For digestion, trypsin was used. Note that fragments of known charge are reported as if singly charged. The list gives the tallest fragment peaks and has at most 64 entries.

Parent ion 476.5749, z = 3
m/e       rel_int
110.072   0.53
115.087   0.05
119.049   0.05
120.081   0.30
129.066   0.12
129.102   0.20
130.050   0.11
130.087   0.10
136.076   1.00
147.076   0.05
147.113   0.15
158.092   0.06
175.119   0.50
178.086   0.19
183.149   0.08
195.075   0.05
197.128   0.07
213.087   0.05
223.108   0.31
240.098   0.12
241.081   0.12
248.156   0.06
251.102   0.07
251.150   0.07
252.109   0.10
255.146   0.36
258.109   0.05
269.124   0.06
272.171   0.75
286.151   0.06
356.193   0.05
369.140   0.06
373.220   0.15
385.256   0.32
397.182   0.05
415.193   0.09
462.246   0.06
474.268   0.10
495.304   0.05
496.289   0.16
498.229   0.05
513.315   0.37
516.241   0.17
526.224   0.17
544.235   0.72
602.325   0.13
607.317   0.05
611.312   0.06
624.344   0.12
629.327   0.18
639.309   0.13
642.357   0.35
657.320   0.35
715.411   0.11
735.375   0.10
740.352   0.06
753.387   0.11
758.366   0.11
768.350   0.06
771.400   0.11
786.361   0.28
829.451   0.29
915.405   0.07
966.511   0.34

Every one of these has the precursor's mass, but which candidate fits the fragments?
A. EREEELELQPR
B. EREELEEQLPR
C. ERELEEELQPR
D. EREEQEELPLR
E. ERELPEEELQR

EREELEEQLPR, choice B.

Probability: 0.99
Annotated peaks: 175.119 [y1] | 272.171 [y2] | 385.256 [y3] | 513.315 [y4] | 642.357 [y5] | 771.400 [y6] | 286.151 [b2] | 415.193 [b3] | 544.235 [b4] | 657.320 [b5] | 786.361 [b6] | 915.405 [b7] | 158.092 [y1-NH3] | 255.146 [y2-NH3] | 495.304 [y4-H2O] | 496.289 [y4-NH3] | 624.344 [y5-H2O] | 753.387 [y6-H2O] | 269.124 [b2-NH3] | 397.182 [b3-H2O] | 526.224 [b4-H2O] | 639.309 [b5-H2O] | 768.350 [b6-H2O] | 516.241 [a4] | 629.327 [a5] | 758.366 [a6] | 240.098 [int EQ-H2O] | 258.109 [int EQ]